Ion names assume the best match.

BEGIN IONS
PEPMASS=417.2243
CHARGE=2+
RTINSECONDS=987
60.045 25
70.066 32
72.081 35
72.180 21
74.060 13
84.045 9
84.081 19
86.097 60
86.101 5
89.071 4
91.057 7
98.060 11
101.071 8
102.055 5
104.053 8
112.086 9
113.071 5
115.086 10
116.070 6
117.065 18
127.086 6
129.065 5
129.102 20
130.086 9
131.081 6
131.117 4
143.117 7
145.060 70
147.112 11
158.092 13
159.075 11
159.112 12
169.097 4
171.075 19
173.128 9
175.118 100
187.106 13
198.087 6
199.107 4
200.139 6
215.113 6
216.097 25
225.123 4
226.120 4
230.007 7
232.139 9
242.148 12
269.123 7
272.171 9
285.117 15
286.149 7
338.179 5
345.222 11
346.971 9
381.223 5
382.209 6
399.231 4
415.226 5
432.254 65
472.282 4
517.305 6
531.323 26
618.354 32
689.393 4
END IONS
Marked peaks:
y1 +R 175.118
y2 +G 232.139
y3 +L 345.222
y4 +S 432.254
y5 +V 531.323
y6 +S 618.354
y7 +A 689.393
b2 +SG 145.060
b3 +A 216.097
y1-NH3 158.092
y2-NH3 215.113
y4-NH3 415.226
b3-H2O 198.087
b4-H2O 285.117
a1 60.045
a2 117.065
internal-GA-CO 101.071
internal-GA 129.065
internal-AS-CO 131.081
internal-AS 159.075
internal-SV-CO 159.112
internal-SV-H2O 169.097
internal-SV 187.106
imm V 72.081
imm L/I 86.097
imm R-NH3 112.086
Assignment: SGASVSLGR
P(correct): 0.99
Modifications: none
Chemical formula: C33H60N12O13
Monoisotopic mass: 832.4403 Da
Error: -7.5 ppm
Matched intensity: 64%
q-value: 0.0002
Residues whose order the peaks leave open: S1-G2

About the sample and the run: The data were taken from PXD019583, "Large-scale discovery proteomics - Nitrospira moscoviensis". Source species: Nitrospira moscoviensis. Sample details: run type: fraction series; strain: M-1; genome: NZ_CP011801.1; material: cells; medium: NOB mineral salts medium with nitrite; setting: membrane bioreactor, steady state; extract: soluble protein fraction, high pH reversed-phase fractionated; fraction: high pH fraction 2. Protease for the digest: trypsin. Instrument used: Q Exactive.